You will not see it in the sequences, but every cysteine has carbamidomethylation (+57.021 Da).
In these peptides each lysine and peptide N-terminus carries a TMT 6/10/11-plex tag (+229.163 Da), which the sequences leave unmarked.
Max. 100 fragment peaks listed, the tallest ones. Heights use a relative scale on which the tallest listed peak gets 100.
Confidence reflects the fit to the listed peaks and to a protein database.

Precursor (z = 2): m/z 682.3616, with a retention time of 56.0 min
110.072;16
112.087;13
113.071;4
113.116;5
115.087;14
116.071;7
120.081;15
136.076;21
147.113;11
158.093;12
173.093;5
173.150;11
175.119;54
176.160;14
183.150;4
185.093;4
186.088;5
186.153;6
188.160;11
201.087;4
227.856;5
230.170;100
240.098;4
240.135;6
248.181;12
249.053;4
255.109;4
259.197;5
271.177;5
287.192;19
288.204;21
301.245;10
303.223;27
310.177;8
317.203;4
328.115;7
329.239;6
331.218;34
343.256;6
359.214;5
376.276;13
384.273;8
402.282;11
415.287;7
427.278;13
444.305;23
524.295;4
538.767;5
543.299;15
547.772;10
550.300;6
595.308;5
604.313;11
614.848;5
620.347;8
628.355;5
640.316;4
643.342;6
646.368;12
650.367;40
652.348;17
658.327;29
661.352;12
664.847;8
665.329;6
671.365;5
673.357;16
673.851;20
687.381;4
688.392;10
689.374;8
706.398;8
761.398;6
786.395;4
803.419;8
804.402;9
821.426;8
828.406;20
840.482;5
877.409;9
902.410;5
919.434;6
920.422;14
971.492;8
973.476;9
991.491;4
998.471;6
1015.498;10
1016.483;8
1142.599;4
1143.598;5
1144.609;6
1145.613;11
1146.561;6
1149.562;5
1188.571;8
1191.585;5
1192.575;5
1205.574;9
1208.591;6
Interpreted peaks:
175.119	y1
288.204	y2
444.305	y3
706.398	y5
821.426	y6
331.218	b1
543.299	b3
658.327	b4
920.422	b6
538.767	b7++
595.308	b8++
158.093	y1-NH3
271.177	y2-NH3
427.278	y3-NH3
688.392	y5-H2O
689.374	y5-NH3
803.419	y6-H2O
804.402	y6-NH3
919.434	y7-NH3
1015.498	y8-H2O
1016.483	y8-NH3
640.316	b4-H2O
902.410	b6-H2O
303.223	a1
673.357	precursor-H2O++
673.851	precursor-NH3++
328.115	int(PDD)
112.087	imm(R-NH3)
120.081	imm(F)
230.170	whole tag
Possible peptides:
* TPDDFDRLR - 0.99
Monoisotopic mass: 1362.7095 Da | Intensity explained: 47% | Bond coverage: 6 of 8 | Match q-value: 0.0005 | Measured neutral mass: 1362.709 Da | Residues the ladder does not order: P2-D3, F5-D6

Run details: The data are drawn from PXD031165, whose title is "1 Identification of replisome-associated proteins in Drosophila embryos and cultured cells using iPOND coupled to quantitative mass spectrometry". Sample source (organism): Drosophila melanogaster. The sample: extract: iPOND streptavidin pull-down of EdU-labelled nascent chromatin; multiplexed conditions: EdU pulse and thymidine chase replicates. Proteins were digested with trypsin. Peptides were fragmented with HCD.